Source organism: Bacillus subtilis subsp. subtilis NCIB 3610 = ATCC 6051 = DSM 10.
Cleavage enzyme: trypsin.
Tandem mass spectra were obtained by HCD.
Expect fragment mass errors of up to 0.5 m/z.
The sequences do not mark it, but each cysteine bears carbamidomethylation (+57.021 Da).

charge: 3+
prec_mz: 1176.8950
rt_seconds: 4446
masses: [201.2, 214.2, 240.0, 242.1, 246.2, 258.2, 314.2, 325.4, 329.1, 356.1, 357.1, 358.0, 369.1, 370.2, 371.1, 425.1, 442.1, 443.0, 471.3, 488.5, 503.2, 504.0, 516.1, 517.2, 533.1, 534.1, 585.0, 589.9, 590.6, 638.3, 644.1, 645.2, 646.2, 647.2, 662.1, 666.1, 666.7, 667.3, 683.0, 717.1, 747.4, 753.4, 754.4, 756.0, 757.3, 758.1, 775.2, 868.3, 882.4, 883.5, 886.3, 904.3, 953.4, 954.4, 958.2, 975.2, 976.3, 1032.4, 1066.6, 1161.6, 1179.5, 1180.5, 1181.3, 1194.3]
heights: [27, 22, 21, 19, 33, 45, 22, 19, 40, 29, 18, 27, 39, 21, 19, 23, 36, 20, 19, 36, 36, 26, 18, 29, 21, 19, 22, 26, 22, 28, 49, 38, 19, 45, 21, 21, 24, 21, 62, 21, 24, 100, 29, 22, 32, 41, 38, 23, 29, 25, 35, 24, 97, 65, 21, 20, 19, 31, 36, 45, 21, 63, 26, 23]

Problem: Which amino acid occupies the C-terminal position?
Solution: K, lysine.

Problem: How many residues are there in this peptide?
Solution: 30 residues.

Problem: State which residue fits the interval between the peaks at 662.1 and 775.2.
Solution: They sit 113.1 apart, and that matches leucine or isoleucine (L/I) (residue mass 113.1).

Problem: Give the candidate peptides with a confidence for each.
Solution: EPCFQLEAGFIAEQIQLMNDQIAESYEQVK
Confidence: 0.99

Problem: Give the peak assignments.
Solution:
mz,ion
246.2,y2+
369.1,b3-H2O+
503.2,y4+
516.1,b4-H2O+
662.1,b5+
753.4,y6+
754.4,y6+ iso1
757.3,b6-H2O+
775.2,b6+
882.4,y7+
904.3,b7+
953.4,y8+
954.4,y8+ iso1
975.2,b8+
1032.4,b9+
1066.6,y9+
1179.5,b10+